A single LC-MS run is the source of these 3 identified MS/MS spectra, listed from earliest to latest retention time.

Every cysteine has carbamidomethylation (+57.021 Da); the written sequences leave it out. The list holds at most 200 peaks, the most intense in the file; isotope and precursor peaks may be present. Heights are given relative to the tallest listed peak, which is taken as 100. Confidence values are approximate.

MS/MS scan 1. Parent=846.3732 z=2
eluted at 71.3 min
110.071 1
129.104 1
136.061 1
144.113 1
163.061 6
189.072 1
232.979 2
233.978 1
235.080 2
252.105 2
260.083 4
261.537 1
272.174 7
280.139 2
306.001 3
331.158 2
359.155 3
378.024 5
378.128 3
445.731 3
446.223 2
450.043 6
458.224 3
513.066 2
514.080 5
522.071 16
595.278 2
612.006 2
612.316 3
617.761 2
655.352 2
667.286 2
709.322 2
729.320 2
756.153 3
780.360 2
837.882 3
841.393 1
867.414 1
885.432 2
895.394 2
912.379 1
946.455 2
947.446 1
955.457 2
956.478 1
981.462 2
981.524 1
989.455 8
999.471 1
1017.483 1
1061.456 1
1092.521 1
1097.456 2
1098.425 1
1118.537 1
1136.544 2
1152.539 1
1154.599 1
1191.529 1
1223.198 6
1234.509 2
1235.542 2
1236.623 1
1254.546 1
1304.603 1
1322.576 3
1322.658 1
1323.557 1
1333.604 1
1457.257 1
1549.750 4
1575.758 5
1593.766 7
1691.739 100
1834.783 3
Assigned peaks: 272.17 y2, 912.38 y8, 1097.46 y10, 1234.51 y11, 617.76 y11++, 1333.60 y12, 667.29 y12++, 260.08 b3, 359.16 b4, 458.22 b5, 595.28 b6, 709.32 b7, 780.36 b8, 895.39 b9, 1152.54 b12, 885.43 y9-H3PO4, 999.47 y10-H3PO4, 1136.54 y11-H3PO4, 1235.54 b13-H2O, 1322.58 b14-H3PO4, 331.16 a4, 1691.74 prec, 110.07 immonium H
Candidate: SGDVVHNADGTVTS[+79.9663]PR (85%) or SGDVVHNADGTVT[+79.9663]SPR (10%)
The fragments leave the site open.
Molecular formula: C65H107N22O29P
Explained intensity: 53%
Order taken from the database: S1-D3, G10-V12, T13-S14, P15-R16

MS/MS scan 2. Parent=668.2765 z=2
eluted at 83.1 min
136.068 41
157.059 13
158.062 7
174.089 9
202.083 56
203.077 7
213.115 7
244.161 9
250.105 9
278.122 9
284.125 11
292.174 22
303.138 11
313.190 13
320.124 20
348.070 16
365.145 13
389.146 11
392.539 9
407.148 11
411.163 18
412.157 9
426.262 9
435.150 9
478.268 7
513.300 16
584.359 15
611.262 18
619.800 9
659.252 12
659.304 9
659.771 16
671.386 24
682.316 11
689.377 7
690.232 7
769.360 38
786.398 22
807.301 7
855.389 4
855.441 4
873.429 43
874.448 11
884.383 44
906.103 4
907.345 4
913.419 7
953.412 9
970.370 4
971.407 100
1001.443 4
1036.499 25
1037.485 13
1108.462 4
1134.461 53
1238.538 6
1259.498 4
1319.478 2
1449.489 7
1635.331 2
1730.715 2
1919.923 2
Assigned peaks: 244.16 y2, 411.16 y3, 682.32 y6, 769.36 y7, 884.38 y8, 971.41 y9, 1134.46 y10, 202.08 b2, 365.15 b3, 313.19 y3-H3PO4, 513.30 y5-H3PO4, 786.40 y8-H3PO4, 873.43 y9-H3PO4, 953.41 y9-H2O, 1036.50 y10-H3PO4, 435.15 b4-NH3, 174.09 a2, 659.77 prec-NH3++
Candidate: SNYSDSASLS[+79.9663]PK (99%)
Molecular formula: C52H83N14O25P
Explained intensity: 54%
Order taken from the database: S1-N2, A7-L9, P11-K12

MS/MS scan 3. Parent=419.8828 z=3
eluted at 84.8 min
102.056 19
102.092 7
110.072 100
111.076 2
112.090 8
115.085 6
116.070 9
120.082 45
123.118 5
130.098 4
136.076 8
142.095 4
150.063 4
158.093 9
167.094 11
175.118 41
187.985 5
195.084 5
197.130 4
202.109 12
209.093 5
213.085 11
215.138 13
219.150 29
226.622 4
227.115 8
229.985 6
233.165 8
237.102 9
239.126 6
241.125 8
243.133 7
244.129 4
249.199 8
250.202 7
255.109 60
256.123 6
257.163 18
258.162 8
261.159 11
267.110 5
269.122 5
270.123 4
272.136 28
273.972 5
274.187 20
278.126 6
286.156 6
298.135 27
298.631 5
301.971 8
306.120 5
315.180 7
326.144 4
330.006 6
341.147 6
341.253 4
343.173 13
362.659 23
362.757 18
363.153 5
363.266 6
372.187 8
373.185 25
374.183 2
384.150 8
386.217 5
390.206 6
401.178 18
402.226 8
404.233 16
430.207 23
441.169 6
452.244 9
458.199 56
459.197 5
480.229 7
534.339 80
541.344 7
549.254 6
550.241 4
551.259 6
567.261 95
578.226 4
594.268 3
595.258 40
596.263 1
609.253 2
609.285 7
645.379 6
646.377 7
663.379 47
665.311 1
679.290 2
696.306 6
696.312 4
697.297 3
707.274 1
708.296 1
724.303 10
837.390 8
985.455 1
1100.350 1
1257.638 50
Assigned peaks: 175.12 y1, 274.19 y2, 534.34 y4, 663.38 y5, 272.14 b2, 401.18 b3, 458.20 b4, 595.26 b5, 298.14 b5++, 724.30 b6, 362.66 b6++, 837.39 b7, 158.09 y1-NH3, 257.16 y2-NH3, 404.23 y3-NH3, 645.38 y5-H2O, 255.11 b2-NH3, 384.15 b3-NH3, 441.17 b4-NH3, 578.23 b5-NH3, 707.27 b6-NH3, 373.19 a3, 430.21 a4, 567.26 a5, 696.31 a6, 1257.64 prec, 215.14 internal-EL-CO, 233.17 internal-LF-CO, 243.13 internal-EL, 261.16 internal-LF, 267.11 internal-HE, 343.17 internal-REG, 390.21 internal-ELF, 480.23 internal-REGH, 102.06 immonium E, 110.07 immonium H, 120.08 immonium F, 111.08 immonium H isotope, 596.26 b5 isotope
Candidate: DREGHELFVR (99%)
Molecular formula: C54H84N18O17
Explained intensity: 70%
Order taken from the database: D1-R2

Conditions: Sample conditions: organism: Physcomitrella patens. The digesting enzyme was trypsin. Run on TripleTOF 5600.